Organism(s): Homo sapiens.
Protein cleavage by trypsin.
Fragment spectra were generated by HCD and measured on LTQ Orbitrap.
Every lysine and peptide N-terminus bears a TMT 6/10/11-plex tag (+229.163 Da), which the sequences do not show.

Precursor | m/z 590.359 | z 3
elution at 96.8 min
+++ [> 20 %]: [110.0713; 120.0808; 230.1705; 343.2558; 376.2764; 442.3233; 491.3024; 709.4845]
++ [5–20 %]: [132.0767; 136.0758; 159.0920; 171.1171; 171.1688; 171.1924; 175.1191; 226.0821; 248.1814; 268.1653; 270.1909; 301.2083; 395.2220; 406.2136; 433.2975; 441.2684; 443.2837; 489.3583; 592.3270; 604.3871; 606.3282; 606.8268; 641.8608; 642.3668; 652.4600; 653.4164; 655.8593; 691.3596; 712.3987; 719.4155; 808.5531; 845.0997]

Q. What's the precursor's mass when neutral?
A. Using (m/z − 1.00728) × 3, the mass is 1768.055 Da.

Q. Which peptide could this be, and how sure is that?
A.
#1 LVPLGVNQDLDK, probability 99%

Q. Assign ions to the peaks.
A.
230.1705,tag ion
376.2764,y1
442.3233,b2
709.4845,b5
491.3024,y2
343.2558,b1
719.4155,y4
604.3871,y3
655.8593,y10-NH3++
652.4600,b4
268.1653,PLG internal
808.5531,b6

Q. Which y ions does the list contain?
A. y1, y2, y3 and y4.